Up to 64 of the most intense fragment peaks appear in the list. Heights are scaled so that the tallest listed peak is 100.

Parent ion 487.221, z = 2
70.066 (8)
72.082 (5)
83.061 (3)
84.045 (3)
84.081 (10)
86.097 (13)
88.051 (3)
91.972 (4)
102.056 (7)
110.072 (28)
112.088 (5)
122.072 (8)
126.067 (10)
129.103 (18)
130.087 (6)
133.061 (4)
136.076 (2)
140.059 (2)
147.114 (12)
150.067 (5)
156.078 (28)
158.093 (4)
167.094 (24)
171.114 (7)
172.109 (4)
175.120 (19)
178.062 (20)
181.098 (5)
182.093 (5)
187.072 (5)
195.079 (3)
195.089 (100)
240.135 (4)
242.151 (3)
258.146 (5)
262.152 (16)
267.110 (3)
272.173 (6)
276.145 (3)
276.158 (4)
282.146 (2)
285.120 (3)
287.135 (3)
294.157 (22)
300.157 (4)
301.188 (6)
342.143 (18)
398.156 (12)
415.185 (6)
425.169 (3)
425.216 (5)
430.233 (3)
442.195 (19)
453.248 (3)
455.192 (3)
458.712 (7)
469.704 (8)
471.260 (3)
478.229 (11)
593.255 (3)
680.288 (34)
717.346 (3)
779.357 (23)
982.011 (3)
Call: GHVSDSESR 0.90
PTMs: none
Intensity explained: 51%
Bond coverage: 7 of 8
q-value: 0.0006
Residues the ladder does not order: S6-E7
Peak labels: imm(V) (72.082); imm(E-H2O) (84.045); imm(E) (102.056); imm(H) (110.072); imm(R-NH3) (112.088); y1-NH3 (158.093); a2 (167.094); y1 (175.120); b4-H2O²⁺ (182.093); b2 (195.089); y2 (262.152); b3-H2O (276.145); b3 (294.157); y8²⁺ (458.712); y4 (478.229); y5 (593.255); y6 (680.288); y7 (779.357)

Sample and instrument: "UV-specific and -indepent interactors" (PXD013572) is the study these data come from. The sample material stems from Homo sapiens. Conditions of this sample: strain: U2OS Flp-In/T-REx; material: cells, chromatin-enriched fraction; treatment: UV-C irradiation; dose: 20 J/m2; time: 1 h after UV; medium: DMEM with 10% fetal bovine serum. Proteolysis: trypsin. Mass spectrometer Q Exactive, fragmentation HCD.